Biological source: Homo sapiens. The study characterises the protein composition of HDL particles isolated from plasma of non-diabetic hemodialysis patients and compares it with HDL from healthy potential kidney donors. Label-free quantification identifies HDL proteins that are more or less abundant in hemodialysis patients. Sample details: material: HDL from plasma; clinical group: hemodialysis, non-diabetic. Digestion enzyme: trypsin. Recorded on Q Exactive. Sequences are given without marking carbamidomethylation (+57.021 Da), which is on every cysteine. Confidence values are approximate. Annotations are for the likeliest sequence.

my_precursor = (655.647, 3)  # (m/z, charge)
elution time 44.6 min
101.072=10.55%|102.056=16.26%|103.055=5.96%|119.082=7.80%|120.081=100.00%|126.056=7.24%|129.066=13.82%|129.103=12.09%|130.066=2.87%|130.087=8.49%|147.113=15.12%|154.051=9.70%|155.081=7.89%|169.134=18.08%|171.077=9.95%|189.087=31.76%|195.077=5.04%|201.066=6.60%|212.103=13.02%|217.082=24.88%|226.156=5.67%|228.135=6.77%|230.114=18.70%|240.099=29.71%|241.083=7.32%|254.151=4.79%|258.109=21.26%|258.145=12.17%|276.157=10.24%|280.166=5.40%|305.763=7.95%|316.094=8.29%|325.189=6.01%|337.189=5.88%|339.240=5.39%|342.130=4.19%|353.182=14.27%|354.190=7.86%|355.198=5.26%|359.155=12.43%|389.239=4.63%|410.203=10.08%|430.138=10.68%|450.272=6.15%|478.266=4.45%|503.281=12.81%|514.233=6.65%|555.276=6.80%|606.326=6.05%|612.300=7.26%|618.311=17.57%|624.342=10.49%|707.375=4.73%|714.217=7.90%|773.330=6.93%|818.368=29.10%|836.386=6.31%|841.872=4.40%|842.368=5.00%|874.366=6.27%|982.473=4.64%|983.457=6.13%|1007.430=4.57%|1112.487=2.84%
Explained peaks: 101.072 Imm-Q | 102.056 a(1) | 120.081 Imm-F | 129.103 y(1)-H2O | 130.066 y(2)-NH3++ | 130.087 y(1)-NH3 | 147.113 y(1) | 155.081 internal GP | 228.135 internal NL | 230.114 a(2) | 240.099 b(2)-H2O | 241.083 b(2)-NH3 | 254.151 internal GPV | 258.109 b(2) | 258.145 y(2)-H2O | 276.157 y(2) | 353.182 b(3)-H2O | 355.198 internal GPVT | 359.155 internal TQE | 389.239 y(3) | 410.203 b(4)-H2O | 503.281 y(4) | 555.276 internal PVTQE | 606.326 b(6)-H2O | 618.311 y(5) | 624.342 b(6) | 707.375 b(7)-H2O | 818.368 y(6)-H2O | 836.386 y(6) | 982.473 b(9) | 983.457 y(7) | 1112.487 y(8)
Candidates, best first:
#1 EQLGPVTQEFW(+31.99)DNLEK, probability 90%
Modifications: dioxidation on W11 | Chemical formula: C87H129N21O31 | Monoisotopic mass: 1963.9163 Da | Share of listed intensity explained: 61% | Backbone bonds with an ion: 10 of 15 | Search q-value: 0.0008 | Neutral mass: 1963.919 Da | Order not shown by the fragments: E1-Q2, L3-V6, T7-Q8